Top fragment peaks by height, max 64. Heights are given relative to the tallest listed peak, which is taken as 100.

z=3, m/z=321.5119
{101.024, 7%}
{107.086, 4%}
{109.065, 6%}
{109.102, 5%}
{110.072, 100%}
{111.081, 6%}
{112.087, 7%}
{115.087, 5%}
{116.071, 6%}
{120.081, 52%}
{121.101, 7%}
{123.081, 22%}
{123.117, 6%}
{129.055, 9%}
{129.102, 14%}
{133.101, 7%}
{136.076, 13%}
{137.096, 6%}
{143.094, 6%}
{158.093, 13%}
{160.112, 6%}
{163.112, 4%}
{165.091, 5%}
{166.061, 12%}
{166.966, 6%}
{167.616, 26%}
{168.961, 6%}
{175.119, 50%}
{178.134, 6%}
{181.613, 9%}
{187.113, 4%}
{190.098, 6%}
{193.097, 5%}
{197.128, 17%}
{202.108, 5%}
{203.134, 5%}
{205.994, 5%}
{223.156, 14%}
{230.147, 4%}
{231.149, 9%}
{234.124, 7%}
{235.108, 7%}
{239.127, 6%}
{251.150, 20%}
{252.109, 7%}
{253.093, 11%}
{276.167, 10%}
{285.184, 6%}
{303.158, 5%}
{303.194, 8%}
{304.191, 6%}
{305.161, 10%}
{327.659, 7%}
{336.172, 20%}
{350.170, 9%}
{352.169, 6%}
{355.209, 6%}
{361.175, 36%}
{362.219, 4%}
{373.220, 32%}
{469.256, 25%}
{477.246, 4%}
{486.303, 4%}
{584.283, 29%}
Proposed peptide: KLHDFFR (prob. 98%)
PTMs: none
Explained intensity: 50%
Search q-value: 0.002
Precursor neutral mass: 961.514 Da
Peak labels: 110.072 (H immonium), 112.087 (R-17 immonium), 120.081 (F immonium), 158.093 (y1-17), 175.119 (y1), 181.613 (b3-17^2+), 223.156 (internal LH-28), 239.127 (b4-17^2+), 251.150 (internal LH), 253.093 (internal HD), 305.161 (y2-17), 352.169 (y5-18^2+), 361.175 (y5^2+), 362.219 (b3-17), 469.256 (y3), 477.246 (b4-17), 584.283 (y4)

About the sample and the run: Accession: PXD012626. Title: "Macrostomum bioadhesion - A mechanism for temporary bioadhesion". Source organism: Macrostomum lignano. Conditions of this sample: strain: DV1. The protein sample was treated with trypsin for digestion. Instrument used: Q Exactive. Fragmentation used: HCD.